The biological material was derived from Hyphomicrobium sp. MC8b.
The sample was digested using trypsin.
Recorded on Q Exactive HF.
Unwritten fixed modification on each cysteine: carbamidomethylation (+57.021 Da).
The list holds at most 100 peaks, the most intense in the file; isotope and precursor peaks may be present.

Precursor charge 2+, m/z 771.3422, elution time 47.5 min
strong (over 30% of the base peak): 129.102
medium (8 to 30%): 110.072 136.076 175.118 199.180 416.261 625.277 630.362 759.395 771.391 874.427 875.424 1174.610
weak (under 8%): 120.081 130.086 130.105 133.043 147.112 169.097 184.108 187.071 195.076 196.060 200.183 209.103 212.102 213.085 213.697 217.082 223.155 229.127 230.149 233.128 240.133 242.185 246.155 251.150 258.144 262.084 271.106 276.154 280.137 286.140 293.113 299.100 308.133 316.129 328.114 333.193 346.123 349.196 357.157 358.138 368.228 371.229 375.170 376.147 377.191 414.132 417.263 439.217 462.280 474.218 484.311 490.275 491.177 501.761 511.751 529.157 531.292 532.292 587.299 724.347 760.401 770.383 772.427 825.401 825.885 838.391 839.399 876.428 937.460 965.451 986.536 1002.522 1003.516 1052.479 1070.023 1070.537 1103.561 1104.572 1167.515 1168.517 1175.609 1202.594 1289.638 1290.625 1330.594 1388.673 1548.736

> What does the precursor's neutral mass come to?
Neutral mass = 2 × (m/z − 1.00728) = 1540.670 Da.

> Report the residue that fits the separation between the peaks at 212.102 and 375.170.
Gap of 163.068 observed, consistent with residue mass 163.063 for tyrosine (Y).

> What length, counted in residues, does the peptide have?
Length: 13 residues.

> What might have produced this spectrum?
NPYDDVNVGEYEK
Chance of being right: 99%
Alternative assignments: none

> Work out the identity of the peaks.
* 129.102 = y1-H2O
* 130.086 = y1-NH3
* 130.105 = y1-H2O+i
* 136.076 = immonium Y
* 147.112 = y1
* 184.108 = a2
* 195.076 = b2-NH3
* 212.102 = b2
* 258.144 = y2-H2O
* 276.154 = y2
* 357.157 = b3-H2O
* 358.138 = b3-NH3
* 375.170 = b3
* 439.217 = y3
* 625.277 = y5
* 724.347 = y6
* 838.391 = y7
* 839.399 = y7+i
* 937.460 = y8
* 1052.479 = y9
* 1167.515 = y10
* 1168.517 = y10+i